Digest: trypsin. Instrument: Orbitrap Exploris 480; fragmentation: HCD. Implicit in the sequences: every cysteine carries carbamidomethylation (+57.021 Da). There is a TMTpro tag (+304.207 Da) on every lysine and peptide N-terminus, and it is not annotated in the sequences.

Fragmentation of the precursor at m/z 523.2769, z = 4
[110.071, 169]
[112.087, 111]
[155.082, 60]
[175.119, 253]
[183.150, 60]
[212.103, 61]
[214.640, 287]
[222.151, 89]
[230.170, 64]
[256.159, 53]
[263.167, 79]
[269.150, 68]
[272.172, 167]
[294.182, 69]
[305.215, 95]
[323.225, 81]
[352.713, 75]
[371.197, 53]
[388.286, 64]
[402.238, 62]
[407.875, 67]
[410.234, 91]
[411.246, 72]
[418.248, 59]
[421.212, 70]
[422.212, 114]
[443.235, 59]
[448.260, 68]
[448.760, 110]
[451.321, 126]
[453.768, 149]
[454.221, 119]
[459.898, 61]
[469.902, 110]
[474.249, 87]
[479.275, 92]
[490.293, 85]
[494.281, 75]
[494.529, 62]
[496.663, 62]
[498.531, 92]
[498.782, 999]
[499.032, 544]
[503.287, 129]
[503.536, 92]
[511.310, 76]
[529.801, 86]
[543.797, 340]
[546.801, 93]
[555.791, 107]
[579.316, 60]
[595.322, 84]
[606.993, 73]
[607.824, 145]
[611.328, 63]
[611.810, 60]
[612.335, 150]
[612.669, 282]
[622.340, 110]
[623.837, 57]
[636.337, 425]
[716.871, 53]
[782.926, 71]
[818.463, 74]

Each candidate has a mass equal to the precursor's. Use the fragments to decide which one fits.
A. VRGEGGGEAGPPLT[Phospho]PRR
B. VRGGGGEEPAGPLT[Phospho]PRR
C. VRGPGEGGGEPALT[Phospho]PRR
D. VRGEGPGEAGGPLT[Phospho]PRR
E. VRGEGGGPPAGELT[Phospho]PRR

Answer: D
Matching the b and y ions to the spectrum gives 4 for A, 5 for B, 3 for C, 8 for D and 3 for E.

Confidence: almost certain, 99%
Fragment annotation: 175.12 = y1, 214.64 = y3^2, 402.24 = b5^2, 479.28 = b7^2, 543.80 = b8^2, 579.32 = b9^2, 607.82 = b10^2, 636.34 = b11^2, 411.25 = y3-NH3, 511.31 = y4-H3PO4, 256.16 = y4-H3PO4^2, 418.25 = y8-H3PO4^2, 453.77 = y9-H3PO4^2, 546.80 = y11-H3PO4^2, 595.32 = y12-H3PO4^2, 623.84 = y13-H3PO4^2, 716.87 = y15-H3PO4^2, 782.93 = b14-H3PO4^2, 498.78 = prec-H3PO4^4, 155.08 = int GP, 212.10 = int GPG, 112.09 = R-NH3 immonium, 305.22 = whole tag, 499.03 = prec-H3PO4^4 iso1